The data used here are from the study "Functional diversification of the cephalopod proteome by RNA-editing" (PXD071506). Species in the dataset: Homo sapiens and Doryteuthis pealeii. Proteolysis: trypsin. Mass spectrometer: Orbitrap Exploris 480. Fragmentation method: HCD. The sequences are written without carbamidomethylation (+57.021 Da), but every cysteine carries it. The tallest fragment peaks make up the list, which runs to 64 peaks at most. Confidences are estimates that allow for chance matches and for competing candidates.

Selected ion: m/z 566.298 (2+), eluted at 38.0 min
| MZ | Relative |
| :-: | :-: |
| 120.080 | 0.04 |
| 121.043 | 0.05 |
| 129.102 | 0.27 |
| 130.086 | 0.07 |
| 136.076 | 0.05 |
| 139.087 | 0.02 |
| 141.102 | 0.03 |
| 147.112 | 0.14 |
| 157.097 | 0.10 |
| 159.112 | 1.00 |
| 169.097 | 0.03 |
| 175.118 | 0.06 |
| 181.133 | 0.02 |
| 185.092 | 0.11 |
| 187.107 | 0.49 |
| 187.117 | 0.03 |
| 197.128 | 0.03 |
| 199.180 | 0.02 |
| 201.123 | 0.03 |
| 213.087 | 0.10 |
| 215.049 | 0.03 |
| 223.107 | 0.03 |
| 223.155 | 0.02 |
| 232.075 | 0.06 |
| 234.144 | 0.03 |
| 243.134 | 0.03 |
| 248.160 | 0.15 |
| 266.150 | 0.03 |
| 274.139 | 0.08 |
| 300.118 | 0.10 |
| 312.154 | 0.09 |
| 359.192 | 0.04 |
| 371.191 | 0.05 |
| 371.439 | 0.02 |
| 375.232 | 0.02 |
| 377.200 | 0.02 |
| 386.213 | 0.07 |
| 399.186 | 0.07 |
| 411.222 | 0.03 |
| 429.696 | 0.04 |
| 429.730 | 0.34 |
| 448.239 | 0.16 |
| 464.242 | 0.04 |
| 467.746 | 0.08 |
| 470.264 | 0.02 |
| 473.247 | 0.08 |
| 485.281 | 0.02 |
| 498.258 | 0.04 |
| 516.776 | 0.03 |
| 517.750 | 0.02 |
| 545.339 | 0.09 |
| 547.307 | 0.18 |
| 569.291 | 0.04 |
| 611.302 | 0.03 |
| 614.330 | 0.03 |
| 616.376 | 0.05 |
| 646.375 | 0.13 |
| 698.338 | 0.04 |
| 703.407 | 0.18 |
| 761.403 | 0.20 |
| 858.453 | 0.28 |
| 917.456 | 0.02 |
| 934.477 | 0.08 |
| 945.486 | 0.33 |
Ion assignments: [(147.112, "y1"), (248.160, "y2"), (377.200, "y3"), (448.239, "y4"), (547.307, "y5"), (646.375, "y6"), (761.403, "y7"), (858.453, "y8"), (429.730, "y8^2"), (945.486, "y9"), (473.247, "y9^2"), (187.107, "b2"), (274.139, "b3"), (371.191, "b4"), (129.102, "y1-H2O"), (130.086, "y1-NH3"), (359.192, "y3-H2O"), (464.242, "y9-H2O^2"), (169.097, "b2-H2O"), (159.112, "a2"), (157.097, "int SP-CO"), (185.092, "int SP"), (213.087, "int PD"), (300.118, "int SPD"), (312.154, "int PDV"), (399.186, "int VSPD"), (411.222, "int PDVV"), (611.302, "int PDVVAE")]
Candidate: SVSPDVVAETK
Estimated confidence: very high, 99%
Elemental formula: C48H82N12O19 | Calculated monoisotopic mass: 1130.5819 Da | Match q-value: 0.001 | Protein: Neurofilament protein (NF220, Q25388) | Residues: 491-501 | Precursor neutral mass: 1130.581 Da | Order not fixed by the main ion series: S1-V2